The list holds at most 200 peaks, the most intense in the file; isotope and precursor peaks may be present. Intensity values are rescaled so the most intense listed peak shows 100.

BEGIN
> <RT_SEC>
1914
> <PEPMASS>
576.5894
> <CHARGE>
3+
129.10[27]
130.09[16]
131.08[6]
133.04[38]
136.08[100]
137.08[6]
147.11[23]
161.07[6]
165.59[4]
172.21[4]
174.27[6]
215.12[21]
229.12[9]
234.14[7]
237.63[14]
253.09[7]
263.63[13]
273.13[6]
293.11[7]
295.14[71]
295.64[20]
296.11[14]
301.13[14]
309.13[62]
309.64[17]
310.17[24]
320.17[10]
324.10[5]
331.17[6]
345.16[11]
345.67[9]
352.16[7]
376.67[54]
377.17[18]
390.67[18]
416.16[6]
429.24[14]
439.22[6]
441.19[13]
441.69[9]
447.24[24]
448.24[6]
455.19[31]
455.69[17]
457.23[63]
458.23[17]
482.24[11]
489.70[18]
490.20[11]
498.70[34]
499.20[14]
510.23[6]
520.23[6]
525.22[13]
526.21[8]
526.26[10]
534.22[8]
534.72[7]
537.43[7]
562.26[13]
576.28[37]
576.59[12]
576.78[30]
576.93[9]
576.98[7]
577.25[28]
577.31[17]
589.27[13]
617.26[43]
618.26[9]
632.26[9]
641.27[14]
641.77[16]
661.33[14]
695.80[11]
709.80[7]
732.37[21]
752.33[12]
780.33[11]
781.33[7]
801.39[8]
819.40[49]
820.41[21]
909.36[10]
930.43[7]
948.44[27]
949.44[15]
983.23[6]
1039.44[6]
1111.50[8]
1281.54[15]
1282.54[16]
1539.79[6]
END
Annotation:
mz,ion
136.08,imm. Y
457.23,b3
309.13,b4²⁺
819.40,y7
617.26,b4
133.04,imm. C(cam)
498.70,b7²⁺
455.19,b6²⁺
129.10,y1-H2O
948.44,y8
310.17,y2
447.24,y3
147.11,y1
732.37,y6
820.41,y7+i
390.67,b5²⁺
489.70,b7-H2O²⁺
309.64,b4²⁺+i
458.23,b3+i
455.69,b6²⁺+i
130.09,y1-NH3
1282.54,b10+i
641.77,b10²⁺+i
949.44,y8+i
1281.54,b10
661.33,y5
296.11,int C[Carbamidomethyl]Y-CO
499.20,b7²⁺+i
641.27,b10²⁺
301.13,int YH
429.24,a3
525.22,b8-H2O²⁺
562.26,y4
589.27,a4
576.59,precursor³⁺
752.33,a5
490.20,b7-H2O²⁺+i
780.33,b5
695.80,y11-H2O²⁺
320.17,b2
909.36,b6
632.26,b10-H2O²⁺
229.12,b3²⁺
618.26,b4+i
576.93,precursor³⁺+i
1111.50,y9
801.39,y7-H2O
534.22,b8²⁺
930.43,y8-H2O
709.80,b11²⁺
534.72,b8²⁺+i
293.11,int YE
781.33,b5+i
253.09,int DH
352.16,int VDH
137.08,imm. Y+i
273.13,int YH-CO
416.16,int DHY
439.22,b3-H2O
448.24,y3+i
331.17,y5²⁺
324.10,int C[Carbamidomethyl]Y
Leading candidate: RYHC[Carbamidomethyl]YESAVDHYK
Probability correct: 99%
Close rivals: -
Chemical formula: C76H106N22O23S; Precursor error: -3.4 ppm; Protein: Uncharacterized protein LOC113508980 isoform X1 (LOC113508980, A0A7E5X457); Neutral mass: 1726.746 Da; Residues the ladder does not order: R1-Y2

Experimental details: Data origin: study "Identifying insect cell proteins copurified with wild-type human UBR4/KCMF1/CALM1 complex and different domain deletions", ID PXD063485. organism=Trichoplusia ni. Sample details: strain: High Five cells; material: purified recombinant human UBR4/KCMF1/CALM1 complex with copurified insect proteins; extract: HisTrap affinity and size-exclusion purification. The sample was digested using trypsin. Measured on Orbitrap Exploris 480 (HCD).